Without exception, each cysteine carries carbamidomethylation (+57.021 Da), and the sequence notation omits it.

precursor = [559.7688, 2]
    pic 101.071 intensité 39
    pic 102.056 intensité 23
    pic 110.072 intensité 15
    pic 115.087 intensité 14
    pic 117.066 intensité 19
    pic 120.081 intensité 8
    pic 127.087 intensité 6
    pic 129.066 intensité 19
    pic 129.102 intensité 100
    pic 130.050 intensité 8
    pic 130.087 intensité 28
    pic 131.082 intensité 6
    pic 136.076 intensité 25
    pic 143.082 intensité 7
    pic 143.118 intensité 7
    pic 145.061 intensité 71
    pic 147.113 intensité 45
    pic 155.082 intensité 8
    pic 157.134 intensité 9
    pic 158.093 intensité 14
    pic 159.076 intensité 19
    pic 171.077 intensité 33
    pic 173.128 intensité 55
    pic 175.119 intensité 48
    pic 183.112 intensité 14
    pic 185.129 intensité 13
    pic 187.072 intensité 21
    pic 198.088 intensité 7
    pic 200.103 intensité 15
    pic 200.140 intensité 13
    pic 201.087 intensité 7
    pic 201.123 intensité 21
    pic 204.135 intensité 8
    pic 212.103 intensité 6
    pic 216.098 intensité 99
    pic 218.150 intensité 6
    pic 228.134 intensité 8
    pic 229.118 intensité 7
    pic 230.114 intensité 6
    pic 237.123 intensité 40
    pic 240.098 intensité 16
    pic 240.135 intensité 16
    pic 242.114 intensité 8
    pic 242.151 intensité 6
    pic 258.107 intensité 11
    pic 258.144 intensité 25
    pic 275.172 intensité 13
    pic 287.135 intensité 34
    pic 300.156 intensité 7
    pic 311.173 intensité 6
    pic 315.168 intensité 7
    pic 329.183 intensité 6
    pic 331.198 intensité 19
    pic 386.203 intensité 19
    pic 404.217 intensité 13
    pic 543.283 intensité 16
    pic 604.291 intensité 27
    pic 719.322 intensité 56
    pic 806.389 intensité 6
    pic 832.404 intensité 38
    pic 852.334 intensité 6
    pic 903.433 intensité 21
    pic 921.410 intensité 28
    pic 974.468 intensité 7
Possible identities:
- SGAALDAEEQK, probability 99%
PTMs: none
Elemental formula: C45H75N13O20
Calculated mass: 1117.5251 Da
Share of listed intensity explained: 53%
Cleavages seen: 8 of 10
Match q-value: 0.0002
Protein's organism: Chlorella vulgaris
Neutral mass: 1117.523 Da
Order not fixed by the main ion series: S1-G2, A7-E8
Fragment assignments:
    pic 101.071 intensité 39 imm(Q)
    pic 102.056 intensité 23 imm(E)
    pic 110.072 intensité 15 unassigned
    pic 115.087 intensité 14 unassigned
    pic 117.066 intensité 19 a2
    pic 120.081 intensité 8 unassigned
    pic 127.087 intensité 6 unassigned
    pic 129.066 intensité 19 unassigned
    pic 129.102 intensité 100 y1-H2O
    pic 130.050 intensité 8 unassigned
    pic 130.087 intensité 28 y1-NH3
    pic 131.082 intensité 6 unassigned
    pic 136.076 intensité 25 unassigned
    pic 143.082 intensité 7 unassigned
    pic 143.118 intensité 7 unassigned
    pic 145.061 intensité 71 b2
    pic 147.113 intensité 45 y1
    pic 155.082 intensité 8 unassigned
    pic 157.134 intensité 9 unassigned
    pic 158.093 intensité 14 unassigned
    pic 159.076 intensité 19 unassigned
    pic 171.077 intensité 33 unassigned
    pic 173.128 intensité 55 unassigned
    pic 175.119 intensité 48 unassigned
    pic 183.112 intensité 14 unassigned
    pic 185.129 intensité 13 unassigned
    pic 187.072 intensité 21 unassigned
    pic 198.088 intensité 7 b3-H2O
    pic 200.103 intensité 15 int. GAA
    pic 200.140 intensité 13 unassigned
    pic 201.087 intensité 7 unassigned
    pic 201.123 intensité 21 unassigned
    pic 204.135 intensité 8 unassigned
    pic 212.103 intensité 6 unassigned
    pic 216.098 intensité 99 b3
    pic 218.150 intensité 6 unassigned
    pic 228.134 intensité 8 unassigned
    pic 229.118 intensité 7 unassigned
    pic 230.114 intensité 6 unassigned
    pic 237.123 intensité 40 unassigned
    pic 240.098 intensité 16 unassigned
    pic 240.135 intensité 16 unassigned
    pic 242.114 intensité 8 unassigned
    pic 242.151 intensité 6 unassigned
    pic 258.107 intensité 11 unassigned
    pic 258.144 intensité 25 y2-NH3
    pic 275.172 intensité 13 y2
    pic 287.135 intensité 34 b4
    pic 300.156 intensité 7 int. ALD
    pic 311.173 intensité 6 unassigned
    pic 315.168 intensité 7 unassigned
    pic 329.183 intensité 6 unassigned
    pic 331.198 intensité 19 unassigned
    pic 386.203 intensité 19 y3-H2O
    pic 404.217 intensité 13 y3
    pic 543.283 intensité 16 unassigned
    pic 604.291 intensité 27 y5
    pic 719.322 intensité 56 y6
    pic 806.389 intensité 6 unassigned
    pic 832.404 intensité 38 y7
    pic 852.334 intensité 6 unassigned
    pic 903.433 intensité 21 y8
    pic 921.410 intensité 28 unassigned
    pic 974.468 intensité 7 y9

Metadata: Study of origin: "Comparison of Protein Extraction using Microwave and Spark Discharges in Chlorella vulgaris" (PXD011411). Sample origin: Chlorella vulgaris. Experimental condition: material: whole cells; treatment: spark discharge; extract: pellet; time: directly processed. enzyme=trypsin. Fragment spectra were generated by HCD and measured on Q Exactive.